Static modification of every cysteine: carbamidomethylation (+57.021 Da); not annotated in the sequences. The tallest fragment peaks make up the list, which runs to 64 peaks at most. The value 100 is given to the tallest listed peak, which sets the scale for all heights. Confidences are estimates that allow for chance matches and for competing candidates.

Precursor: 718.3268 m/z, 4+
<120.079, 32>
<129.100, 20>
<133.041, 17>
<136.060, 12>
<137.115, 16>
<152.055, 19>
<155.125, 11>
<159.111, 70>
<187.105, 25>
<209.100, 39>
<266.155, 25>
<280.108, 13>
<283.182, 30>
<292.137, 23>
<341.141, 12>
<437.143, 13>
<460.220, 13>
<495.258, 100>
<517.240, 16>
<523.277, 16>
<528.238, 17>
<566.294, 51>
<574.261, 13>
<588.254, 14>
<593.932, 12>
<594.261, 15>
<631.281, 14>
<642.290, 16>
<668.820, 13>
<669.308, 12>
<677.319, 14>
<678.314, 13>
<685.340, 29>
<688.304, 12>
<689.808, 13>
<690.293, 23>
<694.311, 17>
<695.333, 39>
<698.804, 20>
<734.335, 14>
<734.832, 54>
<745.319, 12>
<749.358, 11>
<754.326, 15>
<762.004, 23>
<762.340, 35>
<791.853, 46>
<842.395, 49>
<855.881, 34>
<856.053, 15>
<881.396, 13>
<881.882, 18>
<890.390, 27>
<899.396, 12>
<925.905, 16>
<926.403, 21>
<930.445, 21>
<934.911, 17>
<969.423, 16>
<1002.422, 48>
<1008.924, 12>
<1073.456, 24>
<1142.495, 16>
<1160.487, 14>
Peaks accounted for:
y1: 155.125
y2: 283.182
y4: 495.258
y5: 566.294
y6: 695.333
y7: 842.395
y8: 1002.422
y9: 1073.456
y10: 1160.487
b2: 187.105
b8: 930.445
b11^2: 642.290
b13^2: 734.832
b14^2: 791.853
b14^3: 528.238
b15^2: 855.881
b16^2: 899.396
b17^2: 934.911
y1-H2O: 137.115
y2-NH3: 266.155
y6-H2O: 677.319
y6-NH3: 678.314
y10-H2O: 1142.495
b12-NH3^2: 669.308
b16-H2O^2: 890.390
b17-H2O^2: 925.905
b17-NH3^2: 926.403
a2: 159.111
int(PDQ): 341.141
int(CFE): 437.143
imm. F: 120.079
imm. C(cam): 133.041
Candidate: SVEDVR[Label:13C(6)15N(4)]PHHTDANNQSACFEAPDQK[Label:13C(6)15N(2)] 99%
Modified residues: a heavy SILAC label on R6 and a heavy SILAC label on K25
Calculated mass: 2869.2805 Da
Share of listed intensity explained: 62%
From protein: Protein PRRC2C (PRRC2C, Q9Y520)
Protein positions: 878-902
Neutral mass: 2869.278 Da

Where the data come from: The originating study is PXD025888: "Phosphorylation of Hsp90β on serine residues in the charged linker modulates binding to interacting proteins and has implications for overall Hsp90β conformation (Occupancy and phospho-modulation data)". Sampled organism(s): Homo sapiens. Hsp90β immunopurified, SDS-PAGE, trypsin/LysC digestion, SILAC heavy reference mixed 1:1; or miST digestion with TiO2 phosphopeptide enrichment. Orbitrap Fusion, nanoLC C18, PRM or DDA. The peptides were measured on Orbitrap Fusion.